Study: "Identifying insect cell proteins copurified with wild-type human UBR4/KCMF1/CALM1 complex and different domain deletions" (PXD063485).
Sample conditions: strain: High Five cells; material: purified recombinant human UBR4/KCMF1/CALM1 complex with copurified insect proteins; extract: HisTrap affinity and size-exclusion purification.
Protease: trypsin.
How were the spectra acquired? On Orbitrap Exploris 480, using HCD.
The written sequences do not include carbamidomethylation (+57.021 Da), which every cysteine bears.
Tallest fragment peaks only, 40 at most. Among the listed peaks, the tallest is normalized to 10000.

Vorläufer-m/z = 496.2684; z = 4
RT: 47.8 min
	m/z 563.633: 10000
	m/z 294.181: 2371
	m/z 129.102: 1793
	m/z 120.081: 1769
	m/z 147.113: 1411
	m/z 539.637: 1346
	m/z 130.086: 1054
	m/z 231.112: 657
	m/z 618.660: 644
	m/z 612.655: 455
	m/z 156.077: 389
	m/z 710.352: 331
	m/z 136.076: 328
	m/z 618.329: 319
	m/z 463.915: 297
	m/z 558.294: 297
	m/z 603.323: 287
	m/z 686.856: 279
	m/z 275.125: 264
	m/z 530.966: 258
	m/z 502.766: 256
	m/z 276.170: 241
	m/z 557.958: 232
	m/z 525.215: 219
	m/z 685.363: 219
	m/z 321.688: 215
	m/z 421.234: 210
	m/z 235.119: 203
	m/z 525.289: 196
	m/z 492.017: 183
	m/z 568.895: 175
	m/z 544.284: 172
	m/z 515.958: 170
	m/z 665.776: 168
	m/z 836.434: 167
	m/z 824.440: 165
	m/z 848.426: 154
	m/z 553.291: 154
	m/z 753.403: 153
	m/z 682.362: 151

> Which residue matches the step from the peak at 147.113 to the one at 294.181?
Gap of 147.068 observed, consistent with residue mass 147.068 for phenylalanine (F).

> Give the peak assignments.
120.081 imm(F), 129.102 y1-H2O, 130.086 y1-NH3, 136.076 imm(Y), 147.113 y1, 276.170 y2-H2O, 294.181 y2, 321.688 b5++, 421.234 b8++, 463.915 b12+++, 492.017 parent-NH3++++, 502.766 b9++, 525.289 b14+++, 544.284 b10-H2O++, 553.291 b10++, 563.633 b15+++, 612.655 b16+++, 682.362 b6-NH3, 686.856 b12-NH3++, 753.403 b7-NH3, 824.440 b8-NH3, 836.434 b15-NH3++, 848.426 y15-NH3++

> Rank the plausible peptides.
LRSERGAAYTQRLADFK
Estimated confidence: 0.99